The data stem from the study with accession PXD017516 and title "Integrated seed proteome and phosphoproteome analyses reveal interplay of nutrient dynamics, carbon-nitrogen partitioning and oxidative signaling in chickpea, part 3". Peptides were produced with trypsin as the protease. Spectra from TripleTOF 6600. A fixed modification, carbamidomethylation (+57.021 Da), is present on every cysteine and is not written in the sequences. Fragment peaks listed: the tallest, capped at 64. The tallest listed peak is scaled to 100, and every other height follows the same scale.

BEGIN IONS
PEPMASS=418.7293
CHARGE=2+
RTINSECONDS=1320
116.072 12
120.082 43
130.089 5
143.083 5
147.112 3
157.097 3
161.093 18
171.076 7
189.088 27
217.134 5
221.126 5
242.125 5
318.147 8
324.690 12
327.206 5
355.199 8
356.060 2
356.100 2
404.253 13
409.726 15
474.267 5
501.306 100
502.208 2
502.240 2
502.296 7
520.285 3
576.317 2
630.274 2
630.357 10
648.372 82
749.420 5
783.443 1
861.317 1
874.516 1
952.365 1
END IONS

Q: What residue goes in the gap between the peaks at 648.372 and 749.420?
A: Between the peaks lies a gap of 101.048, matching threonine (T), for which the residue mass is 101.048.

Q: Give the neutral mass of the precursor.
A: First m/z − 1.00728, then × 2: 835.444 Da.

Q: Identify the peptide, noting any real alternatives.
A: STFPSGIK
Estimated confidence: 0.99

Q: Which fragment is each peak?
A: y1 = 147.112 | y4 = 404.253 | y5 = 501.306 | y6 = 648.372 | y6 2+ = 324.690 | y7 = 749.420 | b2 = 189.088 | y6-H2O = 630.357 | b2-H2O = 171.076 | b3-H2O = 318.147 | a2 = 161.093 | precursor-H2O 2+ = 409.726 | int(PSGI) = 355.199 | immonium F = 120.082

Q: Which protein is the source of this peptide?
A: Alpha-galactosidase (LOC101503593, A0A1S2XRR9), residues 112 to 119; the same sequence is also encoded elsewhere (other genes: 1).

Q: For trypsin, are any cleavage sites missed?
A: The peptide contains none.

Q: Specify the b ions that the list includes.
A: b2.

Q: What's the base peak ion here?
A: m/z 501.306 is labelled y5, which refers to the last 5 residues (PSGIK), charge 1+.